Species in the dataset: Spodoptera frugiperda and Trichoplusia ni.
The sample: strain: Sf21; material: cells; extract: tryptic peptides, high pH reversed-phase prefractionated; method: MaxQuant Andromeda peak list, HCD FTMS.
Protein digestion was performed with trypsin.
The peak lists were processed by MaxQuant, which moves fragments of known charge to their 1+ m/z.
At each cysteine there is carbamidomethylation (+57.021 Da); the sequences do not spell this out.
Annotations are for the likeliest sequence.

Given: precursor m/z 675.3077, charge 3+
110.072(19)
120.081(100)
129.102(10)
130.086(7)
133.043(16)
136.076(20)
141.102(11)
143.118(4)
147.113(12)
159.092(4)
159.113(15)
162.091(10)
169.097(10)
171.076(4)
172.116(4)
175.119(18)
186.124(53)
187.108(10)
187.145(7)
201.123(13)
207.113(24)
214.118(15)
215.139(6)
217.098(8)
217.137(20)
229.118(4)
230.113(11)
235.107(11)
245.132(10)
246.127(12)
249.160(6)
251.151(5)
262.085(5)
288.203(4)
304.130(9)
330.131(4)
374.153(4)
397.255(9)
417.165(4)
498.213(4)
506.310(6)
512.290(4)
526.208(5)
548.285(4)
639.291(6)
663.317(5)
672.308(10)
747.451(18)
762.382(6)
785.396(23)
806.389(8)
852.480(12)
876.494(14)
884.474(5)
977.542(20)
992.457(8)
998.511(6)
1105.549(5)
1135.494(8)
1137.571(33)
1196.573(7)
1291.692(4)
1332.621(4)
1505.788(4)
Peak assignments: [(147.113, "y1"), (397.255, "y3"), (512.290, "y4"), (672.308, "y5"), (785.396, "y6"), (884.474, "y7"), (998.511, "y8"), (235.107, "b2"), (129.102, "y1-H2O"), (130.086, "y1-NH3"), (1196.573, "y10-CH4SO"), (217.098, "b2-H2O"), (304.130, "b3-H2O"), (207.113, "a2"), (330.131, "VDD internal"), (526.208, "LCDH internal"), (110.072, "immonium H"), (120.081, "immonium F"), (133.043, "immonium C(cam)")]
Sequence: FSSVDDIDM(ox)NVLCDHLK
Probability correct: 99%
Formula: C85H134N22O31S2
Calculated mass: 2022.9027 Da
Mass error: -0.7 ppm
Order not fixed by the main ion series: F1-S2, S3-M9, H15-L16